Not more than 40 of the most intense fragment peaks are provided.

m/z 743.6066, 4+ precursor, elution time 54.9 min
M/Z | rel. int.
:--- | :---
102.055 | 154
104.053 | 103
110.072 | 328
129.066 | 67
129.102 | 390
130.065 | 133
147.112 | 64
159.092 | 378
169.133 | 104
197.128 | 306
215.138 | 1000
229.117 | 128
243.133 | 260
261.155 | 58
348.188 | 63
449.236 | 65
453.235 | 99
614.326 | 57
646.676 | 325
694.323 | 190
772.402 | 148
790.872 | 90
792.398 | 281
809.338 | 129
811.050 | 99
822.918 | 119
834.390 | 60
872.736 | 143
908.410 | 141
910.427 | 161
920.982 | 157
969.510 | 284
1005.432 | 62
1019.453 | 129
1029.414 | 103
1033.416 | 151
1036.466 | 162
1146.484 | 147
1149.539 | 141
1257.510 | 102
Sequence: EILDAMNRDC(+57.02)GIPLSHLQVDGGMTSNK
Confidence in the match: 99%
Formula: C122H203N37O43S3
Monoisotopic mass: 2970.3998 Da
Cleavages seen: 13 of 26
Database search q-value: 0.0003
Order not shown by the fragments: E1-I2, A5-I12, P13-H16, G21-M23
Labelled peaks:
* 147.112 = y1
* 261.155 = y2
* 348.188 = y3
* 449.236 = y4
* 694.323 = y7
* 809.338 = y8
* 908.410 = y9
* 1036.466 = y10
* 1149.539 = y11
* 792.398 = y15²⁺
* 834.390 = y23³⁺
* 872.736 = y24³⁺
* 910.427 = y25³⁺
* 243.133 = b2
* 129.102 = y1-H2O
* 1019.453 = y10-NH3
* 453.235 = b4-H2O
* 790.872 = b14-H2O²⁺
* 102.055 = a1
* 215.138 = a2
* 229.117 = LD internal
* 104.053 = Imm-M
* 110.072 = Imm-H

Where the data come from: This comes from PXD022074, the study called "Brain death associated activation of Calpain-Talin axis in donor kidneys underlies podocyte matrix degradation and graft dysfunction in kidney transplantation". Sample species: Homo sapiens. Enzyme: trypsin. Instrument | Q Exactive HF.